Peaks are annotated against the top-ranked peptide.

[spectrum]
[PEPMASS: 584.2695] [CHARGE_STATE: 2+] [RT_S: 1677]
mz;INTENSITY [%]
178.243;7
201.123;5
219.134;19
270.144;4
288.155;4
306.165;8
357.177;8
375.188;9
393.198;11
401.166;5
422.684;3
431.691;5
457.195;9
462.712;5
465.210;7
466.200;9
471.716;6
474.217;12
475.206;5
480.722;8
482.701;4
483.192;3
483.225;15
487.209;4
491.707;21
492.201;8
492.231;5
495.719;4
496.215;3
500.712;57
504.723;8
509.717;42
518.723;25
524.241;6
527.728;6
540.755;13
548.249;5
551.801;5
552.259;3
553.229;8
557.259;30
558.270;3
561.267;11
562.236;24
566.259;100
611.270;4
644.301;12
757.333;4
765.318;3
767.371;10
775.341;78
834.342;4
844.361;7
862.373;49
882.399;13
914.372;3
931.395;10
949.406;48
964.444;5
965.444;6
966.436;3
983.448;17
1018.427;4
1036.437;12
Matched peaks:
ion	m/z
y2 +SL	219.134
y3 +S	306.165
y4 +S	393.198
y5 +M	524.241
y6 +S	611.270
y7 +R	767.371
y8 +D	882.399
y9 +T	983.448
y9²⁺	492.231
y10²⁺ +P	540.755
b4	401.166
b6 +RS	644.301
b7 +M	775.341
b8 +S	862.373
b8²⁺	431.691
b9 +S	949.406
b9²⁺	475.206
b10 +S	1036.437
b10²⁺	518.723
y2-H2O	201.123
y3-H2O	288.155
y4-H2O	375.188
y9-H2O	965.444
y9-H2O²⁺	483.225
b7-H2O	757.333
b8-H2O	844.361
b8-H2O²⁺	422.684
b9-H2O	931.395
b9-H2O²⁺	466.200
b10-H2O	1018.427
b10-H2O²⁺	509.717
Ranking:
#1 SPTDRSMSSSL, probability 0.99
Modified residues: none
Elemental formula: C45H78N14O20S
Calculated monoisotopic mass: 1166.5238 Da
Mass error: +0.6 ppm
Matched intensity: 54%
Backbone bonds with an ion: 10 of 10
Protein's organism: Homo sapiens
Stretches of unproven order: none

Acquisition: Species of origin: Homo sapiens. HLA class I immunoaffinity purification with pan-HLA antibody W6/32 from CD34-enriched progenitor cells; peptides separated on 25 cm PepMap nano-LC column, 90 min gradient, Orbitrap Fusion Lumos, data-dependent top-speed CID, m/z 400–650. Experimental condition: material: CD34-enriched hematopoietic progenitor cells from mobilized blood; clinical group: benign (no hematological malignancy); extract: HLA class I peptides (W6/32 immunoaffinity); method: nano-LC-MS/MS, Orbitrap Fusion Lumos, CID, positive. Proteolytic digestion was not part of the sample preparation. These are CID spectra.